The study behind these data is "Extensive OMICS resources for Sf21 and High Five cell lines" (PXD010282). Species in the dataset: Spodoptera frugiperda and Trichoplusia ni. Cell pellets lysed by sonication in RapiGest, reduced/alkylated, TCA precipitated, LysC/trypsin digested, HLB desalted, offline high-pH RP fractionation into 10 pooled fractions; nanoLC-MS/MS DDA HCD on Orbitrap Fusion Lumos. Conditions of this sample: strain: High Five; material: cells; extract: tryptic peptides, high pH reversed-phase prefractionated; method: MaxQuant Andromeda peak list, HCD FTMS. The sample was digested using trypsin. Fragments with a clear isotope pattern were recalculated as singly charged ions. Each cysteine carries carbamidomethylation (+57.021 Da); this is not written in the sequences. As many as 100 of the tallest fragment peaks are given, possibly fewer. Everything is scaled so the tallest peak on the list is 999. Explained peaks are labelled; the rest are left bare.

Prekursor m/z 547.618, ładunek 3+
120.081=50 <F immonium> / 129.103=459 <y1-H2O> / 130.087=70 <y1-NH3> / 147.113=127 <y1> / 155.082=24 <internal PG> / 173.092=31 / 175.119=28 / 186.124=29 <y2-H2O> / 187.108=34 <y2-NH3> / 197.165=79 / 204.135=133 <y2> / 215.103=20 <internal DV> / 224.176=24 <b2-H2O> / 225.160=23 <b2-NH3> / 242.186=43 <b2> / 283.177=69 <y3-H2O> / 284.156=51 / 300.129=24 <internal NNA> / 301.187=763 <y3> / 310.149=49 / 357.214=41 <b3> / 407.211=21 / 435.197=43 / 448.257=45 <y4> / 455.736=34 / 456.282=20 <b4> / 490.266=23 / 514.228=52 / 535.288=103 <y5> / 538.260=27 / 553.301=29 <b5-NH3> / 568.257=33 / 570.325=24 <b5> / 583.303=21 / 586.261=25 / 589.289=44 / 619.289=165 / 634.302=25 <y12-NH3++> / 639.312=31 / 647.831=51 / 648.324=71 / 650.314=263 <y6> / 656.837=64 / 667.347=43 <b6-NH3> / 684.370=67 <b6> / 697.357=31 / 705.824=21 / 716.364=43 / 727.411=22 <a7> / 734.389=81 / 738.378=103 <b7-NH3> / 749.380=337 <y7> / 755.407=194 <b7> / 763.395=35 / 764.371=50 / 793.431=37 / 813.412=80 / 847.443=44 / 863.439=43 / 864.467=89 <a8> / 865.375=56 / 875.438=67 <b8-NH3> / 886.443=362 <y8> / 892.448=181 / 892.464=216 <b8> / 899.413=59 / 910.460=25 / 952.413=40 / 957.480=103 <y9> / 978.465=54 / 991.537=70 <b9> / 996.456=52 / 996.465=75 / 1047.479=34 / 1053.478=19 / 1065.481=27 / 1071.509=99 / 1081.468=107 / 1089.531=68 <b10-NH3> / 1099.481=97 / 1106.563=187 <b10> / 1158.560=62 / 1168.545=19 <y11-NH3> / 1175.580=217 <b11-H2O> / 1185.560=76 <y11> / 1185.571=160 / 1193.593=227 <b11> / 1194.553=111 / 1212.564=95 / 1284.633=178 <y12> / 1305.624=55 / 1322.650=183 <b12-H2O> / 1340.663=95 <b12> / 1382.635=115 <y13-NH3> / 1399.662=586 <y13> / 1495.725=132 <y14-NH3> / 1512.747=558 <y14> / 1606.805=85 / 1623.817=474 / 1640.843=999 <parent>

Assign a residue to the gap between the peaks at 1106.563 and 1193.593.
Gap: 87.030 | Match: serine (S) | Residue mass: 87.032

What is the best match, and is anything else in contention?
KLDVNNAHVDSFPGK, 99%

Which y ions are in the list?
y1, y2, y3, y4, y5, y6, y7, y8, y9, y11, y12, y13 and y14.

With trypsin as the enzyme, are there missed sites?
1, on the C-terminal side of K1.

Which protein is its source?
Protein 4.1 homolog isoform X1 (LOC113494423, A0A7E5VJS5, Trichoplusia ni), residues 1124 to 1138.

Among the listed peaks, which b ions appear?
b2, b3, b4, b5, b6, b7, b8, b9, b10, b11 and b12.